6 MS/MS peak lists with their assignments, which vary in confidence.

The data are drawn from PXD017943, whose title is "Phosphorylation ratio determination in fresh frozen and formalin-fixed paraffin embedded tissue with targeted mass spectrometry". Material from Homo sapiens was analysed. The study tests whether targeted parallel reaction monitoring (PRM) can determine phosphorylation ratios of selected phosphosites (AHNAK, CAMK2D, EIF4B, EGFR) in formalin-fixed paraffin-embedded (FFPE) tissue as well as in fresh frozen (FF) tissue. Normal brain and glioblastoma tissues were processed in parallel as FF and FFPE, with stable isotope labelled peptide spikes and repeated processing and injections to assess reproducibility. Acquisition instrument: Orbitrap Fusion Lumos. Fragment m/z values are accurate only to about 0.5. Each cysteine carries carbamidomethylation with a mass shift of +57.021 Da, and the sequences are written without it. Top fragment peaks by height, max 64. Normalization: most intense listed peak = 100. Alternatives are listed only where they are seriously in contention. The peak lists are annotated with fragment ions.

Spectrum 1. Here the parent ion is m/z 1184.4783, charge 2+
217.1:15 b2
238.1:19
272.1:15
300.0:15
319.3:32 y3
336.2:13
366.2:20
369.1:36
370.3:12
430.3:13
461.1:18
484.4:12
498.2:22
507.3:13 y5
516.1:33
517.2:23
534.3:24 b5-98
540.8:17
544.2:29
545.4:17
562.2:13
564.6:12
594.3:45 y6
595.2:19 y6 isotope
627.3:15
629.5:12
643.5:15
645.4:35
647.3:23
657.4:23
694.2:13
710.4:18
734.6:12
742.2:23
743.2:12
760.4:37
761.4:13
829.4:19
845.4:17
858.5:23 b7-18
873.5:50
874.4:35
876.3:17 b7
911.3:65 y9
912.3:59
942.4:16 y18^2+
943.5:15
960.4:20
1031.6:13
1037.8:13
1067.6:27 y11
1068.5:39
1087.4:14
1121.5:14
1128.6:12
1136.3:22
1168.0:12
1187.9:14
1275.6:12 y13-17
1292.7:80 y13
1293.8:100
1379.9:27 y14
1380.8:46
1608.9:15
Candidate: DTTS[Phospho]FEDISPQGVSDDSSTGSR, 55%; or DTT[Phospho]SFEDISPQGVSDDSSTGSR, 35%; or DT[Phospho]TSFEDISPQGVSDDSSTGSR, 5%
The peaks do not settle the modification site.
Source protein: Girdin (CCDC88A, Q3V6T2) | Species: Homo sapiens | Measured neutral mass: 2366.942 Da

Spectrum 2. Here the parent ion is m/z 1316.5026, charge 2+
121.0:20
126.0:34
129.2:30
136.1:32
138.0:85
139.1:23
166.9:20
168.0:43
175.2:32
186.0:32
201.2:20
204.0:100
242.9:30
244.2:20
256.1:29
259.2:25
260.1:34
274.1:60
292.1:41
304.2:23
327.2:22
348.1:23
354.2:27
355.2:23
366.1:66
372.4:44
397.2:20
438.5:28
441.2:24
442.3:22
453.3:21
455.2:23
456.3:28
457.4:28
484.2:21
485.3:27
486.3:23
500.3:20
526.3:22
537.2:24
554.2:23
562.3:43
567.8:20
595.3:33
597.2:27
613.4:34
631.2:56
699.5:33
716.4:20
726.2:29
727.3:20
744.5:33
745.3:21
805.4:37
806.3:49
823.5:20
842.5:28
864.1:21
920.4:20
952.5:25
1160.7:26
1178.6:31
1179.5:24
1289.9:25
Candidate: unknown
Measured neutral mass: 2630.991 Da

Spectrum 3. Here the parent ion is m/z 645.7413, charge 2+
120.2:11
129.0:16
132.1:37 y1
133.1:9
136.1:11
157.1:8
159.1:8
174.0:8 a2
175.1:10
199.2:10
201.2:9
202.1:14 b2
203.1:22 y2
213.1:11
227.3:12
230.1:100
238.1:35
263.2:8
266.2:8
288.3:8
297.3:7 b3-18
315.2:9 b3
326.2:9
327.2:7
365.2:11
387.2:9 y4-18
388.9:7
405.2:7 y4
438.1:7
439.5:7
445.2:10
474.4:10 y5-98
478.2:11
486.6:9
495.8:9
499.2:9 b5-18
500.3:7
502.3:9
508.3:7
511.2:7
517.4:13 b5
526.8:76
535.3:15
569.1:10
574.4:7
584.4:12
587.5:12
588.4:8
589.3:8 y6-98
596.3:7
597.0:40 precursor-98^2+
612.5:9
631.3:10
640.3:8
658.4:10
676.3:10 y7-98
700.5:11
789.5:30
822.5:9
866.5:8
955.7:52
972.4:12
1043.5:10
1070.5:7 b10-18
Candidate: NSLDSSDS[Phospho]DSAL, 45%; or NSLDSS[Phospho]DSDSAL, 30%; or NSLDSSDSDS[Phospho]AL, 20%
The peaks do not settle the modification site.
Source protein: Uncharacterized protein C11orf96 (C11orf96, Q7Z7L8) | Species: Homo sapiens | Measured neutral mass: 1289.468 Da

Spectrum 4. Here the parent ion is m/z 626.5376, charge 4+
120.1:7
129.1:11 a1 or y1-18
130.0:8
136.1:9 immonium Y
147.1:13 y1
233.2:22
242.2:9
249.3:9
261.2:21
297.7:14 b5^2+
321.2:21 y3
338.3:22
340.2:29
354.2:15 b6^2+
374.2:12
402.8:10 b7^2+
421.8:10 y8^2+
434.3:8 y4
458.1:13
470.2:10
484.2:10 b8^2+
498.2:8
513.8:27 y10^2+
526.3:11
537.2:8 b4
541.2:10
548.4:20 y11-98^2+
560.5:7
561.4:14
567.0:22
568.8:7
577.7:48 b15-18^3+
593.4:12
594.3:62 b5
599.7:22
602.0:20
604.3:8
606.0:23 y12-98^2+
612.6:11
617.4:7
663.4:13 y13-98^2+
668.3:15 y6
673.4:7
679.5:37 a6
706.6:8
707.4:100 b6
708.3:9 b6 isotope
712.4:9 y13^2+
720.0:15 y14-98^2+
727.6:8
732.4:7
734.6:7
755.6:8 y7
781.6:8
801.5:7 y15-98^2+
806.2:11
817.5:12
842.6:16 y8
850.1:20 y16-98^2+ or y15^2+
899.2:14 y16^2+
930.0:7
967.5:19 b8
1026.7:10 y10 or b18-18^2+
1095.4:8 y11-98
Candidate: RHQDGLPYIDDS[Phospho]PSSSPHLSSK, 98%
Modifications: phosphorylation on S12 | Formula: C103H160N31O40P | Source protein: Breakpoint cluster region protein (BCR, P11274) | Species: Homo sapiens | Measured neutral mass: 2502.121 Da

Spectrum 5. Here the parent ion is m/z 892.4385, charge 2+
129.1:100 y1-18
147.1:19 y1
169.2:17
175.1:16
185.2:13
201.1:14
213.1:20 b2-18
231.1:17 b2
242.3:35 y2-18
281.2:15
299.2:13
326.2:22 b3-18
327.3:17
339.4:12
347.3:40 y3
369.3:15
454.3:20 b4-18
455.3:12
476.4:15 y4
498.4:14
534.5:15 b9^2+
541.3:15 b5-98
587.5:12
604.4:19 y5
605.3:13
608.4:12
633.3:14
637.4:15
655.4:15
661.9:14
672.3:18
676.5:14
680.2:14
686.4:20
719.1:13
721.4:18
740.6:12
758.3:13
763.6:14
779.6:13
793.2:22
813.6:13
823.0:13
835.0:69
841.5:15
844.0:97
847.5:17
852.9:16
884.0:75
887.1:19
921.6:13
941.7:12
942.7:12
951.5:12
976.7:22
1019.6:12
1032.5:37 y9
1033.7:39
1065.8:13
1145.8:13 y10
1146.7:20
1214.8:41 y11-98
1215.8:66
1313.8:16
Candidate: ETLKS[Phospho]LGEEIQESLK, 99%
Modifications: phosphorylation on S5 | Formula: C73H127N18O31P | Source protein: Nestin (NES, P48681) | Species: Homo sapiens | Measured neutral mass: 1782.862 Da

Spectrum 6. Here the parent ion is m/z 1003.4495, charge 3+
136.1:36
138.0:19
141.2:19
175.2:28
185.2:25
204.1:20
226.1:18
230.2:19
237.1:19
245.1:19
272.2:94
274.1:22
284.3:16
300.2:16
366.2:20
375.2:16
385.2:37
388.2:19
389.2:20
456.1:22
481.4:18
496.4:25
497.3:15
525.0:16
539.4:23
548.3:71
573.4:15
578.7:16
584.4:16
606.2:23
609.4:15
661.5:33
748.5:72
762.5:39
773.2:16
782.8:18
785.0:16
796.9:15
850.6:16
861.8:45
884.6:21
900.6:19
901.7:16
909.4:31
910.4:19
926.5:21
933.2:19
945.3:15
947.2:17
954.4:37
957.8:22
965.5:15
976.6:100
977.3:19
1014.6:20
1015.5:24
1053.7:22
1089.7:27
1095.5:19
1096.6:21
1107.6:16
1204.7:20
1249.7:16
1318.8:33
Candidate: none found
Measured neutral mass: 3007.327 Da